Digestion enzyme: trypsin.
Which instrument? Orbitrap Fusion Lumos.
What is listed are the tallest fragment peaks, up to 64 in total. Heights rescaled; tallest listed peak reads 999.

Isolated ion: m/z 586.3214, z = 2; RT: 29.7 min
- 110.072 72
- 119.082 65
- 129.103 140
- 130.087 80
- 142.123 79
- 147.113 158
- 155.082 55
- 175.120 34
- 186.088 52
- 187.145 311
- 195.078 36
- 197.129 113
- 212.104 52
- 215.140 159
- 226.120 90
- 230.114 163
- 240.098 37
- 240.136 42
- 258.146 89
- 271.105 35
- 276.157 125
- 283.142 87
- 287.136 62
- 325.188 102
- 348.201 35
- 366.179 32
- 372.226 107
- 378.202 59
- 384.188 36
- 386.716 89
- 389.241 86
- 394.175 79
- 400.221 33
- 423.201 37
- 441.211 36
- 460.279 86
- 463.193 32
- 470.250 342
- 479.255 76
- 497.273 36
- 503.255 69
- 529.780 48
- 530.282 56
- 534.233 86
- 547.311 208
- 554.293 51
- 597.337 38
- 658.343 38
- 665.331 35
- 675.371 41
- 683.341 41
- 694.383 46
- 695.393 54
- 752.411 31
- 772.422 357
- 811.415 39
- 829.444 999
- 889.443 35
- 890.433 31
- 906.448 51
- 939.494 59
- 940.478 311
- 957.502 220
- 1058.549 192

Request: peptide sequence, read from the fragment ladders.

The precursor appears at m/z 586.3214 with charge 2+; its neutral mass is 1170.628 Da.

y ladder as read from the C-terminus, with water plus a proton (19.018) as the base:
y1 147.113: +128.095 = K
y2 276.157: +129.044 = E
y3 389.241: +113.084 = L/I
y4 460.279: +71.038 = A
y5 547.311: +87.032 = S
y6 675.371: +128.060 = Q
y7 772.422: +97.051 = P
y8 829.444: +57.022 = G
y9 957.502: +128.058 = Q
y10 1058.549: +101.047 = T
The last y ion falls 113.09 short of MH+, which corresponds to L/I

b ladder, read from the N-terminal end, beginning with a proton (1.007):
b2 215.140: +214.133 = perhaps L/I + T (order unknown)
b4 400.221: +185.081 = perhaps A + N, or G + Q (order unknown)
b5 497.273: +97.052 = P

matched_peptide = ITQGPQSAIEK; calculated_mass = 1170.624 Da. The mass differences alone cannot distinguish L from I.

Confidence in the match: confident, 99%
Identified fragments: 147.113 = y1, 276.157 = y2, 389.241 = y3, 460.279 = y4, 547.311 = y5, 675.371 = y6, 772.422 = y7, 386.716 = y7++, 829.444 = y8, 957.502 = y9, 479.255 = y9++, 1058.549 = y10, 529.780 = y10++, 215.140 = b2, 400.221 = b4, 497.273 = b5, 129.103 = y1-H2O, 130.087 = y1-NH3, 258.146 = y2-H2O, 530.282 = y5-NH3, 658.343 = y6-NH3, 378.202 = y7-NH3++, 939.494 = y9-H2O, 940.478 = y9-NH3, 470.250 = y9-H2O++, 197.129 = b2-H2O, 325.188 = b3-H2O, 187.145 = a2, 372.226 = a4, 155.082 = internal-GP, 186.088 = internal-QG, 212.104 = internal-TQ-H2O, 226.120 = internal-PQ, 230.114 = internal-TQ, 283.142 = internal-QGP, 287.136 = internal-TQG, 384.188 = internal-TQGP